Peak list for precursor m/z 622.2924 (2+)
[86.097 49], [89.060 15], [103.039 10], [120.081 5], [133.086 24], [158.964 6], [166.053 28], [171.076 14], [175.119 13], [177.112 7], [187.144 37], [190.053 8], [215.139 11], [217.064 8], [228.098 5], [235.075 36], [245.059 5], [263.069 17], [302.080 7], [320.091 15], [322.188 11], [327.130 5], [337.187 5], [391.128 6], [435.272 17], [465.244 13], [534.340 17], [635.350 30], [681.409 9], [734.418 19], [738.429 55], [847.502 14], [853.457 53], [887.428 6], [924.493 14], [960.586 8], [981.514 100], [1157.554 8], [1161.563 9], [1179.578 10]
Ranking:
1) N[Deamidated]M[Oxidation]GADGFVLFR | almost certain, 99%
Monoisotopic mass: 1242.5703 Da
Protein's organism: Nitrososphaera viennensis
Residues the ladder does not order: N1-M2
What each peak is: 86.10 Imm-L/I | 120.08 Imm-F | 175.12 y1 | 235.08 a2 | 245.06 b2-H2O | 263.07 b2 | 302.08 b3-H2O | 320.09 b3 | 322.19 y2 | 327.13 b4-CH4SO | 391.13 b4 | 435.27 y3 | 534.34 y4 | 681.41 y5 | 738.43 y6 | 853.46 y7 | 924.49 y8 | 981.51 y9

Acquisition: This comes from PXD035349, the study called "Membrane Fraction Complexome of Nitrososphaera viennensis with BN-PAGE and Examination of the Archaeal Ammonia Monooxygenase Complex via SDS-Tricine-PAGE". The origin of the sample is Nitrososphaera viennensis EN76. The protease used was trypsin. Acquired on Q Exactive HF. The software merged each recognised isotope cluster into one peak at charge 1.